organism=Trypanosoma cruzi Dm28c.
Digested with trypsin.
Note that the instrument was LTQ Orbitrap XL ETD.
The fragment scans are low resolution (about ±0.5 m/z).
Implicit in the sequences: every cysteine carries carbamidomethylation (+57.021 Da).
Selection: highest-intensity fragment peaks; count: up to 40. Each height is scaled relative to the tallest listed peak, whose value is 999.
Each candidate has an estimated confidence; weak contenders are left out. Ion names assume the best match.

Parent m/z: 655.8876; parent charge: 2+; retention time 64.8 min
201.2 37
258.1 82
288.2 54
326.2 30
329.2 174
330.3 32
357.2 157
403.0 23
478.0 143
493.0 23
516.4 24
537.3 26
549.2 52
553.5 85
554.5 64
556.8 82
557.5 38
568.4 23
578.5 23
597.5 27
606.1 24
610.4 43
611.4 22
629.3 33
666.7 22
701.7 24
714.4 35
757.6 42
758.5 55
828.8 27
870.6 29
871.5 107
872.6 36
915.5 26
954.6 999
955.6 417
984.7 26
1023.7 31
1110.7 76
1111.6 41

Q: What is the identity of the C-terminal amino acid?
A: Arginine (R).

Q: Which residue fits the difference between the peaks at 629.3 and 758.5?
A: The match is glutamate (E): gap 129.2, residue mass 129.0.

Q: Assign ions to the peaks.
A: b2 at 201.2 | b3 at 258.1 | y2 at 288.2 | a4 at 329.2 | b4 at 357.2 | y8²⁺ at 478.0 | y4 at 516.4 | b6 at 553.5 | y5 at 629.3 | y6 at 758.5 | y8 at 954.6 | y8+i at 955.6 | b10 at 1023.7 | y10 at 1110.7 | y10+i at 1111.6

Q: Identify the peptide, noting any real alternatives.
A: SIGVPVELIDLR (confidence 99%)